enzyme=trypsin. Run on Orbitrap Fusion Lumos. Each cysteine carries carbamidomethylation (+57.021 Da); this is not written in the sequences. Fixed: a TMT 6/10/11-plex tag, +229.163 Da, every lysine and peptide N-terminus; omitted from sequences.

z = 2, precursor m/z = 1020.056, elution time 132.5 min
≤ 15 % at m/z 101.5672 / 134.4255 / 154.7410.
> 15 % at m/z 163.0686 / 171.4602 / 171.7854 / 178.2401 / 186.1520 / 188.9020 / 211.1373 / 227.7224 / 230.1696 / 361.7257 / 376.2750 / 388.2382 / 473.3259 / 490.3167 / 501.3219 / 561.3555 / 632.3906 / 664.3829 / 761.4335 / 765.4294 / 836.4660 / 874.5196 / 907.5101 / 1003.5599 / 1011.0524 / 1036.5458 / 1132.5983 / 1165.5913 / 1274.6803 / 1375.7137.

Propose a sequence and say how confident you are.
GTIYTAAEEIEAAGGK (almost certain)

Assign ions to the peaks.
ion	m/z
y_1	376.2750
y_3	490.3167
y_4	561.3555
y_5	632.3906
y_6	761.4335
y_7	874.5196
y_8	1003.5599
y_9	1132.5983
y_11	1274.6803
y_12	1375.7137
b_2	388.2382
b_3	501.3219
b_4	664.3829
b_5	765.4294
b_6	836.4660
b_7	907.5101
b_8	1036.5458
b_9	1165.5913
a_3	473.3259
parent-H2O++	1011.0524
intact tag	230.1696

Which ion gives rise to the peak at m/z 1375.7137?
The signal at m/z 1375.7137 corresponds to y_12, namely the last 12 residues (TAAEEIEAAGGK), charge 1+.

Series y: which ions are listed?
y1, y3, y4, y5, y6, y7, y8, y9, y11 and y12.